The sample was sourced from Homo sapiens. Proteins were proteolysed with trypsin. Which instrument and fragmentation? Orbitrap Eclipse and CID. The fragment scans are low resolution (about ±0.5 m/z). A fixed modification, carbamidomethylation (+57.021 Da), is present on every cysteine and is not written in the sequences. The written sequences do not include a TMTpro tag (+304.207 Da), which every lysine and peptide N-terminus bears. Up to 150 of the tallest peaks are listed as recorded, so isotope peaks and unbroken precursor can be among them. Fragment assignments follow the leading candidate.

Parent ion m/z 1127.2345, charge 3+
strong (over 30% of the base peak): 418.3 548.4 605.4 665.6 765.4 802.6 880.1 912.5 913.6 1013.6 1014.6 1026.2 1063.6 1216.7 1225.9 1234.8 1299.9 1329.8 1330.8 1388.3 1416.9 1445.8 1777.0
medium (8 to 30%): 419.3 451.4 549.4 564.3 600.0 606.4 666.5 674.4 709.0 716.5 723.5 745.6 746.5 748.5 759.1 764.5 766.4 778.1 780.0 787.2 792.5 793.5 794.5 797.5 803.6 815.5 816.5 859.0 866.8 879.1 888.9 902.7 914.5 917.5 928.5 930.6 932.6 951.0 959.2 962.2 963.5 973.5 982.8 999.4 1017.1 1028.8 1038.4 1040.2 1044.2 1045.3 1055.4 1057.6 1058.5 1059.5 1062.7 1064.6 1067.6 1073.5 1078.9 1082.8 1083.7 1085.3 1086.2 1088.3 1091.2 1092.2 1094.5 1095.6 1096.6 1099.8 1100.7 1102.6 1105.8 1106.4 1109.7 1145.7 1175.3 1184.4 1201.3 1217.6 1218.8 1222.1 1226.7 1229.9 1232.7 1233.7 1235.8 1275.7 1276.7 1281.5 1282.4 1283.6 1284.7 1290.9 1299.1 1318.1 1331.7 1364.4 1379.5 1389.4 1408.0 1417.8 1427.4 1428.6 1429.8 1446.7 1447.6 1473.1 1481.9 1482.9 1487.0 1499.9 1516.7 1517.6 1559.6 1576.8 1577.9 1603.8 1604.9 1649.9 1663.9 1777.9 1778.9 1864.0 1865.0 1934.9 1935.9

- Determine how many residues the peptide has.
  Residues: 26.

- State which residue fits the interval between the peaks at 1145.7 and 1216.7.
  Observed 71.0, residue mass 71.0, matched to alanine (A).

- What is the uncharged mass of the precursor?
  3378.682 Da, from (m/z − 1.00728) × 3.

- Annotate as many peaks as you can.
  b1: 418.3
b1+i: 419.3
y1: 451.4
y2: 548.4
y2+i: 549.4
y3: 605.4
y3+i: 606.4
b4: 716.5
y4-NH3: 748.5
y11^2: 759.1
y4: 765.4
y4+i: 766.4
b5-H2O: 797.5
y12^2: 802.6
b5: 815.5
b5+i: 816.5
y13^2: 859.0
b14-H2O^2: 880.1
y14^2: 902.7
y5: 912.5
y5+i: 913.6
b6: 930.6
b15^2: 932.6
y15^2: 982.8
y6: 1013.6
y6+i: 1014.6
y16^2: 1026.2
b7: 1058.5
y17^2: 1082.8
b8: 1145.7
b9: 1216.7
b9+i: 1217.6
y20^2: 1225.9
b21^2: 1234.8
b10: 1329.8
b23^2: 1388.3
b24^2 or b11: 1416.9
y10: 1445.8
y10+i: 1446.7
y25^2: 1481.9
y11: 1516.7
y11+i: 1517.6
b12: 1576.8
b12+i: 1577.9
y12: 1603.8
y12+i: 1604.9
b13: 1663.9
b14: 1777.0
b14+i: 1777.9
b15: 1864.0
b15+i: 1865.0
b16: 1934.9
b16+i: 1935.9

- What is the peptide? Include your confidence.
  LPSNVDQSALSCSLSADGM(+15.99)LTFCGPK
Estimated probability: 99%

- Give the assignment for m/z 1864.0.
  Ion: b15. m/z: 1864.0. Corresponds to the first 15 residues (LPSNVDQSALSCSLS), charge 1+.

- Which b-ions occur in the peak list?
  b1, b4, b5, b6, b7, b8, b9, b10, b12, b13, b14, b15, b16, b21 and b23.

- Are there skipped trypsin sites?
  None present.